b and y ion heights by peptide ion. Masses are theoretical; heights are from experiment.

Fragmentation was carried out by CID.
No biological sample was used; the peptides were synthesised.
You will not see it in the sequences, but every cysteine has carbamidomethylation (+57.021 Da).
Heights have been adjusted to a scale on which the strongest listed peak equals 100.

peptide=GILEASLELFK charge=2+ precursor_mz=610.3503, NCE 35
* 284.197,17% "b3"
* 294.181,16% "y2"
* 325.200,2% "y5++"
* 407.265,18% "y3"
* 413.239,19% "b4"
* 484.277,23% "b5"
* 525.297,100% "y9++"
* 536.308,38% "y4"
* 571.309,15% "b6"
* 581.840,2% "y10++"
* 649.392,23% "y5"
* 684.393,17% "b7"
* 736.424,58% "y6"
* 807.461,67% "y7"
* 813.435,14% "b8"
* 926.519,17% "b9"
* 936.504,54% "y8"
* 1049.588,28% "y9"
* 1073.588,20% "b10"

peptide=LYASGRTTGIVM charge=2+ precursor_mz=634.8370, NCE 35
* 249.127,52% "y2"
* 277.155,17% "b2"
* 348.192,8% "b3"
* 417.729,3% "y8++"
* 419.232,4% "y4"
* 425.725,2% "b8++"
* 435.224,4% "b4"
* 454.235,7% "b9++"
* 461.245,2% "y9++"
* 492.245,2% "b5"
* 496.763,29% "y10++"
* 510.777,41% "b10++"
* 520.280,7% "y5"
* 560.311,93% "b11++"
* 578.295,7% "y11++"
* 621.328,6% "y6"
* 648.346,7% "b6"
* 749.394,7% "b7"
* 777.429,2% "y7"
* 834.450,11% "y8"
* 850.442,13% "b8"
* 907.463,8% "b9"
* 921.482,17% "y9"
* 992.519,37% "y10"
* 1020.547,100% "b10"
* 1119.616,14% "b11"

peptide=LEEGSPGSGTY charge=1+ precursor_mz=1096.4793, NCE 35
* 581.257,100% "y6"
* 668.289,6% "y7"
* 670.304,2% "b7"
* 725.310,4% "y8"
* 757.336,5% "b8"
* 814.358,4% "b9"
* 854.353,9% "y9"
* 915.405,11% "b10"

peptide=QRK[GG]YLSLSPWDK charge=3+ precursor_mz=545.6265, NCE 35
* 262.140,9% "y2"
* 273.140,4% "y4++"
* 285.167,4% "b2"
* 316.656,9% "y5++"
* 345.688,6% "b4++"
* 373.198,6% "y6++"
* 402.230,30% "b5++"
* 416.714,7% "y7++"
* 445.746,21% "b6++"
* 448.219,10% "y3"
* 473.256,8% "y8++"
* 502.288,52% "b7++"
* 527.305,38% "b3"
* 545.272,2% "y4"
* 594.330,2% "b9++"
* 632.304,100% "y5"
* 675.856,5% "y10++"
* 687.370,5% "b10++"
* 690.368,7% "b4"
* 745.388,59% "y6"
* 753.907,9% "y11++"
* 803.452,6% "b5"
* 832.420,77% "y7"
* 890.484,3% "b6"
* 945.504,8% "y8"